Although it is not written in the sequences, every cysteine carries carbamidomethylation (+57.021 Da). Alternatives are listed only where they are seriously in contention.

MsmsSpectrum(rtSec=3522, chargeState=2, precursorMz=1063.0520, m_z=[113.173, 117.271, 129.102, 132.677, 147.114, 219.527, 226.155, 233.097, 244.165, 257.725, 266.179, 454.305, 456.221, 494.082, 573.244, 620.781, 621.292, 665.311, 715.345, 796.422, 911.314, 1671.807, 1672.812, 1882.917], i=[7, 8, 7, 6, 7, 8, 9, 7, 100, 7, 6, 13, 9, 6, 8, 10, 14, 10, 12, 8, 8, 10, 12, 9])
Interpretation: [Delta:H(2)C(2)]-RGTDECAIESIAVAATPIPK, 0.35 or something else, 0.65
Measured neutral mass: 2124.089 Da
Fragment annotation:
147.114 y1 +K
244.165 y2 +P
454.305 y4 +PI
456.221 b4
573.244 b10 2+
665.311 b12 2+ +IA
1671.807 b16
129.102 y1-H2O
226.155 y2-H2O
620.781 b11-H2O 2+
1672.812 b16 isotope

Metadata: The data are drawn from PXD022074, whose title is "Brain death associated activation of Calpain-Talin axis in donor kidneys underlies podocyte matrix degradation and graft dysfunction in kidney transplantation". The biological material was derived from Homo sapiens. Experimental condition: run type: fraction series; material: kidney cortex biopsy, pooled; fraction: gel slice 24. Protein cleavage by trypsin. Spectra were acquired on Q Exactive HF.